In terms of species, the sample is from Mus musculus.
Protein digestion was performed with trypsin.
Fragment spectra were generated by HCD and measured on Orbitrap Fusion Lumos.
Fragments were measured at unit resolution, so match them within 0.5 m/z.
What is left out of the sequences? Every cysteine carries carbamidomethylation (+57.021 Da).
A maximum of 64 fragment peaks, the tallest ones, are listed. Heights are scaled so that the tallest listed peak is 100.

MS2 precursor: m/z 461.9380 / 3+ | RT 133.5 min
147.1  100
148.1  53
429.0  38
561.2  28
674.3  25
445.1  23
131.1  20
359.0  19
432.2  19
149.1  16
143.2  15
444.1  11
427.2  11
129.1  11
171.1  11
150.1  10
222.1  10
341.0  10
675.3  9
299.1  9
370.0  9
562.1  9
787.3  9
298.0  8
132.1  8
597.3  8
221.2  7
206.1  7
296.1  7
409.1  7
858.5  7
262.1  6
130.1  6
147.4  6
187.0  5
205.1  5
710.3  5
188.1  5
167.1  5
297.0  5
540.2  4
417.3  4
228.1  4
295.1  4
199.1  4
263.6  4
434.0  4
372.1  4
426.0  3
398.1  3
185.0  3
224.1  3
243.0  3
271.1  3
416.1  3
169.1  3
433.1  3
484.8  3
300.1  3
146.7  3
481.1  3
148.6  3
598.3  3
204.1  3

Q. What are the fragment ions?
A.
- y2, 262.1
- y4, 432.2
- y5, 561.2
- y6, 674.3
- y7, 787.3
- y8, 858.5
- b2, 171.1
- b3, 228.1
- b4, 299.1
- b5, 398.1
- b7, 597.3
- b8, 710.3
- y4 iso1, 433.1
- y5 iso1, 562.1
- y6 iso1, 675.3

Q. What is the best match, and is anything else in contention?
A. AVGAVQALIEGLSR
Assignment confidence: 0.99
Lower-ranked matches: none

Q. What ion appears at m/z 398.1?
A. The peak at m/z 398.1 is assigned to b5, which represents the first 5 residues (AVGAV), charge 1+.

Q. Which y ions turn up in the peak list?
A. y2, y4, y5, y6, y7 and y8.

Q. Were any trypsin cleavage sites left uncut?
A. No site was missed.

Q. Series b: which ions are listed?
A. b2, b3, b4, b5, b7 and b8.